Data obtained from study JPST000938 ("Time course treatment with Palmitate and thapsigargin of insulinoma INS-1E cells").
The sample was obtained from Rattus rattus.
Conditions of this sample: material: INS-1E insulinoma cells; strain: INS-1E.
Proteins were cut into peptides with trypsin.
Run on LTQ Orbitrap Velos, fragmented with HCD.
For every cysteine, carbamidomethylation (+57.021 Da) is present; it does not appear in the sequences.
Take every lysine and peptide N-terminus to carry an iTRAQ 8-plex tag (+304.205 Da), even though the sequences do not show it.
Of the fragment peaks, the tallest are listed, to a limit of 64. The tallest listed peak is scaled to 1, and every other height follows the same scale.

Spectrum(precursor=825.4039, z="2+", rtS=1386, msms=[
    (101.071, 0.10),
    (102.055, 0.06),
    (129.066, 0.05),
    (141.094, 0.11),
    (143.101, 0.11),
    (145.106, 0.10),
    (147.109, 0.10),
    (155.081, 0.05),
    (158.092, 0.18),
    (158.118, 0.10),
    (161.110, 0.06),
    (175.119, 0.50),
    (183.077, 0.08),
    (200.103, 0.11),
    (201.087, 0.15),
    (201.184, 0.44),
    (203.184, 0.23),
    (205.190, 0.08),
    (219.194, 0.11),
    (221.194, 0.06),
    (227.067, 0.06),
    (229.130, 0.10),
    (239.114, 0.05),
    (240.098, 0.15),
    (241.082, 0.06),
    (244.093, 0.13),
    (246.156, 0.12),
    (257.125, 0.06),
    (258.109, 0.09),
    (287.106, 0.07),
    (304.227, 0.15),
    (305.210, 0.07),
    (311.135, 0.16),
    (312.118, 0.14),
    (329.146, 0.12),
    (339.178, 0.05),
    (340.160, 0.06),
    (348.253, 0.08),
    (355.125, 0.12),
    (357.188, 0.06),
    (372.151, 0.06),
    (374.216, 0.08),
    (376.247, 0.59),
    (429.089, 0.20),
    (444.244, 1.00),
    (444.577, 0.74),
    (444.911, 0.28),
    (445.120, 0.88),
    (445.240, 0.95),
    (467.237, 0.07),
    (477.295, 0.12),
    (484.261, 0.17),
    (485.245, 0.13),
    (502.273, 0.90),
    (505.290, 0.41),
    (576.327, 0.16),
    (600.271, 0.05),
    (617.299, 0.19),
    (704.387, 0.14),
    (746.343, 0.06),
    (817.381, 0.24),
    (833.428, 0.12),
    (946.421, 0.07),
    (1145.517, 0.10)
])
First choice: AEAQEAEDQQAR, confident
Mods: only the fixed ones | Molecular formula: C59[13C]7H108N21[15N]O27 | Mass error: -1.6 ppm | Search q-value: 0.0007 | Stretches of unproven order: none
Assigned peaks: 175.119 y1, 246.156 y2, 374.216 y3, 502.273 y4, 617.299 y5, 746.343 y6, 817.381 y7, 946.421 y8, 1145.517 y10, 376.247 b1, 505.290 b2, 576.327 b3, 704.387 b4, 833.428 b5, 158.092 y1-NH3, 229.130 y2-NH3, 357.188 y3-NH3, 484.261 y4-H2O, 485.245 y4-NH3, 600.271 y5-NH3, 348.253 a1, 477.295 a2, 311.135 internal EAQ-H2O, 329.146 internal EAQ, 372.151 internal DQQ, 101.071 Q immonium, 102.055 E immonium, 305.210 cleaved tag